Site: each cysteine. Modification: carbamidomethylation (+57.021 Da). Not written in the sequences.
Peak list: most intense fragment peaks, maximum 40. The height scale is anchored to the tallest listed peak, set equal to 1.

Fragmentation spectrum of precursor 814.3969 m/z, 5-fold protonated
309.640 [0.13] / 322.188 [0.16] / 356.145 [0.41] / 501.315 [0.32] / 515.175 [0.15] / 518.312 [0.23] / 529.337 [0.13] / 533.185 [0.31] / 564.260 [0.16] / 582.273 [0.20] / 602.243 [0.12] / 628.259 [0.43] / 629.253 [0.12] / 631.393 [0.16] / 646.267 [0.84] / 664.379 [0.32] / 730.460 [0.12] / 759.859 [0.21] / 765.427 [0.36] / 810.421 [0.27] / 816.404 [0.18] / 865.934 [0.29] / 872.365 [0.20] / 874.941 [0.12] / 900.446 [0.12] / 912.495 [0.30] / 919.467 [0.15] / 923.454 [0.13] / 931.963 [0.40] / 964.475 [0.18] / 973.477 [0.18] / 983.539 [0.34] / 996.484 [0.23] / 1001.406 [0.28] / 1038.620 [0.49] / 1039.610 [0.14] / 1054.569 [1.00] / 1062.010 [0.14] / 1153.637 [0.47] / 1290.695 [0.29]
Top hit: M[Oxidation]M[Oxidation]HTIPEEPVLAHIVSQMENESNQHVAAFTYNVLR (confident, 99%)
PTMs: oxidation on M1 and oxidation on M2; Calculated mass: 4066.9339 Da; Bond coverage: 20 of 34; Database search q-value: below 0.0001; Measured neutral mass: 4066.948 Da; Residues the ladder does not order: M1-T4, P6-E7, P9-H13, S16-Q17, S22-Q24, N32-R35
Assigned peaks: 501.315 is y4, 664.379 is y5, 765.427 is y6, 912.495 is y7, 983.539 is y8, 1054.569 is y9, 1153.637 is y10, 1290.695 is y11, 810.421 is y14^2, 874.941 is y15^2, 931.963 is y16^2, 996.484 is y17^2, 1062.010 is y18^2, 533.185 is b4, 646.267 is b5, 872.365 is b7, 1001.406 is b8, 759.859 is b13^2, 816.404 is b14^2, 865.934 is b15^2, 973.477 is b17^2, 923.454 is y16-17^2, 515.175 is b4-18, 582.273 is b5-64, 628.259 is b5-18, 900.446 is b16-18^2, 964.475 is b17-18^2, 322.188 is LAH internal, 356.145 is PEE internal, 518.312 is PVLAH internal, 631.393 is PVLAHI internal

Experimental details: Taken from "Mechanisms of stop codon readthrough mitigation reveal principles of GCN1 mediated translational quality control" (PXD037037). The study covers Caenorhabditis elegans and Homo sapiens. The proteins had been digested by trypsin. Which instrument and fragmentation? Q Exactive HF and HCD.